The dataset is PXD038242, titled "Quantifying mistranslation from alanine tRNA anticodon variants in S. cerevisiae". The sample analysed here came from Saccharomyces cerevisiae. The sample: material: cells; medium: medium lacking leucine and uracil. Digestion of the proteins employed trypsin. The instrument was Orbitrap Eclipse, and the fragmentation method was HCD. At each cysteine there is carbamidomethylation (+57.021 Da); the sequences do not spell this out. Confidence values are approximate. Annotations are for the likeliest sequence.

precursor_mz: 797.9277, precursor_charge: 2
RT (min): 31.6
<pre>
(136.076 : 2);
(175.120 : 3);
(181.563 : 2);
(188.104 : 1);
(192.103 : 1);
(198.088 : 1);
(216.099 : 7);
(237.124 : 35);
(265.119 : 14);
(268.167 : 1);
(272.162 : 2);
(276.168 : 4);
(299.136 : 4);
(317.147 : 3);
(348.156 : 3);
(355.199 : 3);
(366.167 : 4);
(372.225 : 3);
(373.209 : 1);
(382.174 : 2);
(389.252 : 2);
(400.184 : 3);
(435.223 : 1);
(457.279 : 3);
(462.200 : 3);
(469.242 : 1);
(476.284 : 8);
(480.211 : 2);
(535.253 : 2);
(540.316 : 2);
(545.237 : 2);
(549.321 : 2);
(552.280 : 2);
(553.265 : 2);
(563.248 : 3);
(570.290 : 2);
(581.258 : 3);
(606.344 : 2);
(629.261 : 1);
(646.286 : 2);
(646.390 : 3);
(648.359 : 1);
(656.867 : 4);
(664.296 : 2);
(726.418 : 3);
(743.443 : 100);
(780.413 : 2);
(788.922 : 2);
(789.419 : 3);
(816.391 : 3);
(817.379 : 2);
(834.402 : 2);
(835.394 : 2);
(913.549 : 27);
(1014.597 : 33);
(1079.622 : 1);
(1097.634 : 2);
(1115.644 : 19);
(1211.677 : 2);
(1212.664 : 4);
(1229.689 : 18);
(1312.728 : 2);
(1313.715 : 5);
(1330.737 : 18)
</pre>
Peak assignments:
175.12,y(1)
276.17,y(2)
389.25,y(3)
476.28,y(4)
646.39,y(5)
743.44,y(6)
372.23,y(6)²⁺
913.55,y(7)
457.28,y(7)²⁺
1014.60,y(8)
1115.64,y(9)
1229.69,y(10)
1330.74,y(11)
265.12,b(2)
366.17,b(3)
480.21,b(4)
581.26,b(5)
726.42,y(6)-NH3
1097.63,y(9)-H2O
549.32,y(9)-H2O²⁺
1211.68,y(10)-H2O
1212.66,y(10)-NH3
606.34,y(10)-H2O²⁺
1312.73,y(11)-H2O
1313.72,y(11)-NH3
656.87,y(11)-H2O²⁺
348.16,b(3)-H2O
462.20,b(4)-H2O
563.25,b(5)-H2O
664.30,b(6)-H2O
834.40,b(7)-H2O
835.39,b(7)-NH3
237.12,a(2)
553.27,a(5)
788.92,p-H2O²⁺
789.42,p-NH3²⁺
188.10,int TN-CO
198.09,int TN-H2O
216.10,int TN
268.17,int K(ac)P
272.16,int TK(ac)
299.14,int TNT-H2O
317.15,int TNT
355.20,int PK(ac)S
373.21,int TTK(ac)
136.08,Y immonium
Best match: TYTNTTK(ac)PK(ac)SITR [90%]
PTMs: acetylation on K7 and acetylation on K9
Elemental formula: C69H115N19O24
Monoisotopic mass: 1593.8362 Da
Precursor error: +2.9 ppm
Matched intensity: 92%
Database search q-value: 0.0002
Order not shown by the fragments: T1-Y2